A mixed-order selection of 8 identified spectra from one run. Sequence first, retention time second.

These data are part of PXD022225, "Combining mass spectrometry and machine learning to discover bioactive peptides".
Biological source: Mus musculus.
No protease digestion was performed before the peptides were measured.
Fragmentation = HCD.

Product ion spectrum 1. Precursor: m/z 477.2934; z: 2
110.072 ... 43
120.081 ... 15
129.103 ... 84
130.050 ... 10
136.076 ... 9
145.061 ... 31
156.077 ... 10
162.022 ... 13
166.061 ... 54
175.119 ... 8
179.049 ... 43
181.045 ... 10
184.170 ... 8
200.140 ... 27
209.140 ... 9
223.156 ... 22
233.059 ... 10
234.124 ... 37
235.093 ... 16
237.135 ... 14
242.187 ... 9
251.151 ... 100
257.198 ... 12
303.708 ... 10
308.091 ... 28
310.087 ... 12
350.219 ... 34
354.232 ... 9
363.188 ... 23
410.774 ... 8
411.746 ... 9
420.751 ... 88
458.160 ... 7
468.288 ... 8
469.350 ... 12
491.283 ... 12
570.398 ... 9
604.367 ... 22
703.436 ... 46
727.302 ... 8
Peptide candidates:
- IHVLKKTD [very high]
Fragment assignments:
ion	m/z
y2 +TD	235.09
y3 +K	363.19
y4 +K	491.28
y5 +L	604.37
y6 +V	703.44
y7++ +H	420.75
b2 +IH	251.15
b3 +V	350.22
b7++	410.77
y7-H2O++	411.75
a2	223.16
parent-H2O++	468.29
HV-CO internal	209.14
HV internal	237.14
LK internal	242.19
KK internal	257.20
VLKK internal	469.35
Imm-H	110.07
Recorded at 8.1 min

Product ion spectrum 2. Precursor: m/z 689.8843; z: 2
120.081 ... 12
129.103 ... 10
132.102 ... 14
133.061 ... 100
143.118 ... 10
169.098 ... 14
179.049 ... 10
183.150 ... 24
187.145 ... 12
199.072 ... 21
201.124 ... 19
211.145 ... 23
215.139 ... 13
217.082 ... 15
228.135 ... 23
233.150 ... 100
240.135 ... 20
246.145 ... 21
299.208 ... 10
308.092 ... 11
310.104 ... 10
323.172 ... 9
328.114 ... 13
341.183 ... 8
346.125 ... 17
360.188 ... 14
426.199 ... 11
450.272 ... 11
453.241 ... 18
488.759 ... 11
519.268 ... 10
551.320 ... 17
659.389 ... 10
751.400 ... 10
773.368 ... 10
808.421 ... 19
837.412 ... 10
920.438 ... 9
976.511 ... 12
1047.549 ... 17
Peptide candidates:
- PLPAATAEGPAAVTL [very high]
Fragment assignments:
ion	m/z
y1 +L	132.10
y2 +T	233.15
b2 +PL	211.15
b5 +PAA	450.27
b6 +T	551.32
b8 +AE	751.40
b9 +G	808.42
b11 +PA	976.51
b12 +A	1047.55
y2-H2O	215.14
a2	183.15
PAA internal	240.14
PAAT internal	341.18
Recorded at 71.9 min

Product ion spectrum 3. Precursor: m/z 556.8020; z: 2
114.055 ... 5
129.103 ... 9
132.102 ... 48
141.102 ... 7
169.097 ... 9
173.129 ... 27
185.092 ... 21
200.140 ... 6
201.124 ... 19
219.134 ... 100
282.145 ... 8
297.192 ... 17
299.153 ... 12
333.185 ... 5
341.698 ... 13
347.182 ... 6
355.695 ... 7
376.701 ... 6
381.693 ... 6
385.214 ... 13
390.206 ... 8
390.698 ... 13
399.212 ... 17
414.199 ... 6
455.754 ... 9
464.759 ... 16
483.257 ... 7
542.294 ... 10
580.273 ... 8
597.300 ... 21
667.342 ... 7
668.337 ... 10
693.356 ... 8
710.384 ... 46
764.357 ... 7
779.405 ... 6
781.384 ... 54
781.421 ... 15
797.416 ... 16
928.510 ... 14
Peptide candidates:
- [Acetyl]-AAPAKGENLSL [very high]
Fragment assignments:
ion	m/z
y1 +L	132.10
y2 +S	219.13
y9	928.51
y9++	464.76
b1 +[Acetyl]-A	114.06
b2 +A	185.09
b3 +P	282.15
b7	667.34
b8 +N	781.38
y2-H2O	201.12
y9-H2O++	455.75
b8-NH3	764.36
AP-CO internal	141.10
AP internal	169.10
AK internal	200.14
PAK internal	297.19
GENL internal	414.20
PAKGE internal	483.26
PAKGEN internal	597.30
Recorded at 44.6 min

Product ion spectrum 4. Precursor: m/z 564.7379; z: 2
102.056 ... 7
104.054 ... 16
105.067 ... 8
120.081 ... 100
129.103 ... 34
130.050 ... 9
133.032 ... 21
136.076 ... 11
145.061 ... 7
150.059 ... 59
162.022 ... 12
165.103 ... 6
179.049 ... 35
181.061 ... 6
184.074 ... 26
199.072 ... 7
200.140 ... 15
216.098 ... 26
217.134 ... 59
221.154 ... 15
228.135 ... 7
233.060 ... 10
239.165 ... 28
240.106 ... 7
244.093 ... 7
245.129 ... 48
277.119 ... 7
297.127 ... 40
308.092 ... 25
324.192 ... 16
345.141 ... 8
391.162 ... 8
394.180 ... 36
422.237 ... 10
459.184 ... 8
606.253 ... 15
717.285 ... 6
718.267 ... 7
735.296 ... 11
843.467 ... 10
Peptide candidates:
- SQENFEPFM [very high]
Fragment assignments:
ion	m/z
y1 +M	150.06
y2 +F	297.13
y3 +P	394.18
b2 +SQ	216.10
b3 +E	345.14
b4 +N	459.18
b5 +F	606.25
b6 +E	735.30
b2-NH3	199.07
b6-H2O	717.29
b6-NH3	718.27
PF-CO internal	217.13
EN internal	244.09
PF internal	245.13
FE internal	277.12
ENF internal	391.16
Imm-E	102.06
Imm-M	104.05
Imm-F	120.08
Recorded at 80.2 min

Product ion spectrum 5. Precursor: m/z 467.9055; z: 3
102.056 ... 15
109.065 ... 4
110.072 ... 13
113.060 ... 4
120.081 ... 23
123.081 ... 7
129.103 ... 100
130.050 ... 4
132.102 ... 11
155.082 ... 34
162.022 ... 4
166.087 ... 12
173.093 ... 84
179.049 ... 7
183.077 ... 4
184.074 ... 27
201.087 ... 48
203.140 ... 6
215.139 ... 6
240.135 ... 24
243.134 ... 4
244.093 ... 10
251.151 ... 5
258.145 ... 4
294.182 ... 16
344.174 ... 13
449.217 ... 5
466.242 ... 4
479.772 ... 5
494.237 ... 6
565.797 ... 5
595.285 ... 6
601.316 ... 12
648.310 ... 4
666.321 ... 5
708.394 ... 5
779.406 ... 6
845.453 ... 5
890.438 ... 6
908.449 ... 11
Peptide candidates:
- AEAGDLHTALEKF [very high]
Fragment assignments:
ion	m/z
y1 +F	166.09
y2 +K	294.18
y6	708.39
y7 +H	845.45
y8++ +L	479.77
y10++ +GD	565.80
y11++ +A	601.32
b2 +AE	201.09
b2-H2O	183.08
a2	173.09
LE-CO internal	215.14
EK-H2O internal	240.14
LE internal	243.13
AGD internal	244.09
LH internal	251.15
EK internal	258.15
Imm-E	102.06
Imm-H	110.07
Imm-F	120.08
Recorded at 86.0 min

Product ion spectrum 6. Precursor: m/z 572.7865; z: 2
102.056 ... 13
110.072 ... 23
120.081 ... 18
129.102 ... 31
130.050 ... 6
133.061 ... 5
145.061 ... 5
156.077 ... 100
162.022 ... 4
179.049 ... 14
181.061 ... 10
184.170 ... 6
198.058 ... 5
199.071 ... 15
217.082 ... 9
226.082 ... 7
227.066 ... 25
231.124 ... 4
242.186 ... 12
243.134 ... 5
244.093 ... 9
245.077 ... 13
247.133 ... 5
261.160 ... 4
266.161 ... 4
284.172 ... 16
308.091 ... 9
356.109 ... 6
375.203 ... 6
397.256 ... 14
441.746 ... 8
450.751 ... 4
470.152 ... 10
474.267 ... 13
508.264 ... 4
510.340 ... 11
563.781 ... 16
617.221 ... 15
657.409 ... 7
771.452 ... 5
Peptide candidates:
- EDENFILKH [very high]
Fragment assignments:
ion	m/z
y1 +H	156.08
y2 +K	284.17
y3 +L	397.26
y4 +I	510.34
y5 +F	657.41
y6 +N	771.45
y7++ +E	450.75
y8++ +D	508.26
b2 +ED	245.08
y2-H2O	266.16
y7-H2O++	441.75
b2-H2O	227.07
b3-H2O	356.11
b4-H2O	470.15
b5-H2O	617.22
a1	102.06
a2	217.08
parent-H2O++	563.78
EN-H2O internal	226.08
LK internal	242.19
EN internal	244.09
FI internal	261.16
NFI internal	375.20
Imm-H	110.07
Imm-F	120.08
Recorded at 28.5 min

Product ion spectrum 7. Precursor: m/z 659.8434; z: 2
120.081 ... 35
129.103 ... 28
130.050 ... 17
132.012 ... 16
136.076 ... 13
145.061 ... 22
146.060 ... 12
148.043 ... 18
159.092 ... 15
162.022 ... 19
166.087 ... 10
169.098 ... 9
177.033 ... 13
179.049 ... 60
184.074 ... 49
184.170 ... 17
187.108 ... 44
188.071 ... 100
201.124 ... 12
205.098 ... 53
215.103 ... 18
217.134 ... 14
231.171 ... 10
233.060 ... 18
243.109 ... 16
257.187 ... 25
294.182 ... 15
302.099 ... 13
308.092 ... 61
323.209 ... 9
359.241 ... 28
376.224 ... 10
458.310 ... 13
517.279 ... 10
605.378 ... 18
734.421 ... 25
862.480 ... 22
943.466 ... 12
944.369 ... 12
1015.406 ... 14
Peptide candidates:
- DVNQQEFVRAL [very high]
Fragment assignments:
ion	m/z
y3 +RAL	359.24
y4 +V	458.31
y5 +F	605.38
y6 +E	734.42
y7 +Q	862.48
b2 +DV	215.10
a2	187.11
Imm-F	120.08
Recorded at 72.6 min

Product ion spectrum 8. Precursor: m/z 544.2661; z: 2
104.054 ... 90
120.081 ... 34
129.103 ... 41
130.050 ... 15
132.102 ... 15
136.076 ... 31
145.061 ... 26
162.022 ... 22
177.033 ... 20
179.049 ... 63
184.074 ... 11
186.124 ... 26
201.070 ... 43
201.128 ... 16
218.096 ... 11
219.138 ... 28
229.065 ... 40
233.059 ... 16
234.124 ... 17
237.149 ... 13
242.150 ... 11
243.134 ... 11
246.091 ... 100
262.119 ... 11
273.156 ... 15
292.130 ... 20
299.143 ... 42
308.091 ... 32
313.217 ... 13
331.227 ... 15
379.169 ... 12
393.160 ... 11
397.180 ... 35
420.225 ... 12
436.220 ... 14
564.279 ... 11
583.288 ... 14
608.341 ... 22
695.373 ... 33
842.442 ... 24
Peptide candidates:
- MNFSGKYQL [very high]
Fragment assignments:
ion	m/z
y1 +L	132.10
y5	608.34
y6 +S	695.37
y7 +F	842.44
b2 +MN	246.09
b3 +F	393.16
y2-H2O	242.15
y2-NH3	243.13
b2-NH3	229.07
a2	218.10
SG internal	145.06
GK internal	186.12
NF-CO internal	234.12
NF internal	262.12
SGK internal	273.16
YQ internal	292.13
KYQ internal	420.23
SGKY internal	436.22
Imm-M	104.05
Imm-F	120.08
Imm-Y	136.08
Recorded at 72.3 min